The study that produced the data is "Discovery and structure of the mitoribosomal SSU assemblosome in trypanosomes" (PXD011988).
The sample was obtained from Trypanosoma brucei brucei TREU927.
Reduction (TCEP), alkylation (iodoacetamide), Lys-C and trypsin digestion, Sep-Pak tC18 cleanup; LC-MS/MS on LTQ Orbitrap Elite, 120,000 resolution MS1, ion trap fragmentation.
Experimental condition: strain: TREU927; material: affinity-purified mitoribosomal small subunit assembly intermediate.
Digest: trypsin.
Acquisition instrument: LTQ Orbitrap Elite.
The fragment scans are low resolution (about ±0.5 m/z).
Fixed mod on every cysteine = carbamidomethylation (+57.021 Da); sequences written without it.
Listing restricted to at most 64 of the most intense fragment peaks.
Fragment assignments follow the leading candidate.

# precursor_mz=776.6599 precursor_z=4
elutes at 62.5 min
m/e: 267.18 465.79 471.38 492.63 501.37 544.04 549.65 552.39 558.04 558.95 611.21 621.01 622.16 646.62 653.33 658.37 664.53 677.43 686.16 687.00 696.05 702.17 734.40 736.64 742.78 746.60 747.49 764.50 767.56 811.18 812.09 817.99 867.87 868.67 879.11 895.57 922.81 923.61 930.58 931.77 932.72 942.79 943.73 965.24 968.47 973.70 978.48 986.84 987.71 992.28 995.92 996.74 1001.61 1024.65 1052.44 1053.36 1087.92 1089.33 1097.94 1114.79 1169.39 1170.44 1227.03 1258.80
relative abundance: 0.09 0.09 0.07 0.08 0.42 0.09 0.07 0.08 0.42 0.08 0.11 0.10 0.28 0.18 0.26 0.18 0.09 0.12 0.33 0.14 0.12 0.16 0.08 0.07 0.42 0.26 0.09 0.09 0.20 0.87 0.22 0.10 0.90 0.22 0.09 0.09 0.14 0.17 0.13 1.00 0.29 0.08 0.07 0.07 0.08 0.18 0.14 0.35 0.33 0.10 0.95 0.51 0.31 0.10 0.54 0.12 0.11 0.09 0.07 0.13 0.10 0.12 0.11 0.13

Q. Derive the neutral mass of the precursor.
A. Using (m/z − 1.00728) × 4, the mass is 3102.610 Da.

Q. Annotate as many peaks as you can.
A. 465.79 b7++, 471.38 b3, 501.37 b8++, 558.04 b9++, 622.16 b10++, 646.62 y11++, 653.33 y6, 686.16 b11++, 696.05 y12++ or y18-H2O+++, 742.78 b12++, 746.60 y13++, 764.50 y7-H2O, 767.56 b6, 811.18 y14++, 817.99 b20+++, 867.87 y15++, 930.58 b7, 931.77 y16++, 942.79 b16++, 995.92 y17++, 1001.61 b8, 1052.44 y18++, 1087.92 y19++, 1097.94 b18++, 1114.79 b9, 1169.39 y20++

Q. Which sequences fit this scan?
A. WQRPAQYAIQQLETVAFYKEPLGNPR
Posterior probability: 99%
Other possibilities: none